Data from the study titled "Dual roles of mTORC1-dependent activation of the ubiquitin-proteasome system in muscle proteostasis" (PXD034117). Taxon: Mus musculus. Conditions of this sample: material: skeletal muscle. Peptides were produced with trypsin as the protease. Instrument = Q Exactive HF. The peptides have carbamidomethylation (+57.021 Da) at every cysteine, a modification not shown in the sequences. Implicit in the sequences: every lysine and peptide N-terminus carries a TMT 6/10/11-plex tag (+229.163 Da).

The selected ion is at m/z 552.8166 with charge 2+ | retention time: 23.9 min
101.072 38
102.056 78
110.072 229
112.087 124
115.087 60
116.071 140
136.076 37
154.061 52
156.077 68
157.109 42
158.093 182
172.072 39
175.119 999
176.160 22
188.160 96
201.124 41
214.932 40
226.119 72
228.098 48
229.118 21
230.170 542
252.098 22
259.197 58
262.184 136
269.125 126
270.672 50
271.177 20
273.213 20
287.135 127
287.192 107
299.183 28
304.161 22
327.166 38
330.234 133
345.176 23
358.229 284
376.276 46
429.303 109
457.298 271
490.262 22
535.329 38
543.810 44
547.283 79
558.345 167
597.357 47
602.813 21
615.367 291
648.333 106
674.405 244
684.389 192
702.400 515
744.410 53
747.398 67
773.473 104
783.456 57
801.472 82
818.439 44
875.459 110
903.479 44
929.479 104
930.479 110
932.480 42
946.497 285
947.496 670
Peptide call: GAVTGSVER
Probability correct: 99%
Modifications: only the fixed ones | Precursor mass error: +4.4 ppm | Matched intensity: 64% | Backbone bonds with an ion: 8 of 8 | Protein: Perilipin-2 (Plin2, P43883) | Precursor neutral mass: 1103.619 Da
Peak identities:
175.119 → y1
304.161 → y2
490.262 → y4
547.283 → y5
648.333 → y6
747.398 → y7
818.439 → y8
287.192 → b1
358.229 → b2
457.298 → b3
558.345 → b4
615.367 → b5
702.400 → b6
801.472 → b7
157.109 → y1-H2O
158.093 → y1-NH3
287.135 → y2-NH3
597.357 → b5-H2O
684.389 → b6-H2O
783.456 → b7-H2O
259.197 → a1
330.234 → a2
429.303 → a3
674.405 → a6
773.473 → a7
543.810 → parent-H2O^2
201.124 → int(VT)
229.118 → int(VE)
345.176 → int(VTGS)
102.056 → E immonium
112.087 → R-NH3 immonium
230.170 → cleaved tag